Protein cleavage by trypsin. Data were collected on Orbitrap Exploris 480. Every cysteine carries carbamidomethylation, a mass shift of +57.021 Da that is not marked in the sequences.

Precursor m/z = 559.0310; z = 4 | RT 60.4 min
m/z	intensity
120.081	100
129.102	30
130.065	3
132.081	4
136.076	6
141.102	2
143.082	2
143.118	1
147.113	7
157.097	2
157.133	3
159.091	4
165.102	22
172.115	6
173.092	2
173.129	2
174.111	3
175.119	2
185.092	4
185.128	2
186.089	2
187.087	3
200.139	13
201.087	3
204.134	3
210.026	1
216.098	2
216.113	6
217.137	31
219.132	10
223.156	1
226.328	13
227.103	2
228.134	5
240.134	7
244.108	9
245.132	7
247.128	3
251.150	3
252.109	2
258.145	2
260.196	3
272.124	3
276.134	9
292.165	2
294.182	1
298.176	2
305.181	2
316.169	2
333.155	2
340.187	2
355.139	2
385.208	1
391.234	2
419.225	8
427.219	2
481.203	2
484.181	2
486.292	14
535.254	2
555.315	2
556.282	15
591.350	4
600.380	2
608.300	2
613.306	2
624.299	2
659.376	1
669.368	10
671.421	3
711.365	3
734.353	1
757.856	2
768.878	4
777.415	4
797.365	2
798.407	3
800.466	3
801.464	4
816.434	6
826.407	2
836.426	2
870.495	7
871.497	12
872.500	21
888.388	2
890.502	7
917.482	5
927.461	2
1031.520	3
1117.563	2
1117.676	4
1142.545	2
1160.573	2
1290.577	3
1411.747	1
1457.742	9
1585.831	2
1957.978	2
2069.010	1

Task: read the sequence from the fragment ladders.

In neutral form, the 4+ precursor at m/z 559.0310 has a mass of 2232.095 Da.

y-ion ladder, read starting at the C-terminus, from H2O plus a proton (19.018):
y1 147.113: +128.095 = K
y2 204.134: +57.021 = G
y3 305.181: +101.047 = T
y4 419.225: +114.044 = N
y5 556.282: +137.057 = H
y6 669.368: +113.086 = L/I
y7 816.434: +147.066 = F
y8 917.482: +101.048 = T
y9 1031.520: +114.038 = N
y10 1160.573: +129.053 = E
y(n) 1457.742: +297.169 = a gap, not read here
y(n) 1585.831: +128.089 = K
y(n) 1957.978: +372.147 = possibly W + W
What remains between the final y ion and the whole peptide (MH+)? 275.12 = a gap, perhaps F + Q, or K + M(+15.99)

b ions: N-terminus first, starting mass one proton (1.007):
b2 276.134: +275.127 = a gap, perhaps F + Q, or K + M(+15.99)
b3 333.155: +57.021 = G

Given the precursor mass, the b ion at 333.155 and the y ion at 1585.831 break bonds that are 315.12 apart: a gap, perhaps E + W

Putting the steps together: <275.127>G<315.12>K<297.169>ENTFLHNTGK. This is not a full sequence. Each L may be isoleucine.

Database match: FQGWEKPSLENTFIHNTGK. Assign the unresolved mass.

- FQ: calculated 275.127, observed 275.127
- WE: calculated 315.122, observed 315.12
- PSL: calculated 297.169, observed 297.169
Calculated mass 2232.096 Da; observed 2232.095 Da.

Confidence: 0.99
Ions assigned:
imm F: 120.081
y1-H2O: 129.102
y1: 147.113
imm W: 159.091
y2: 204.134
b2: 276.134
internal PSL: 298.176
y3: 305.181
b3: 333.155
y4: 419.225
internal PSLE: 427.219
y5: 556.282
y6: 669.368
y7: 816.434
y8: 917.482
y9: 1031.520
y10: 1160.573
y13: 1457.742
y14: 1585.831
y17: 1957.978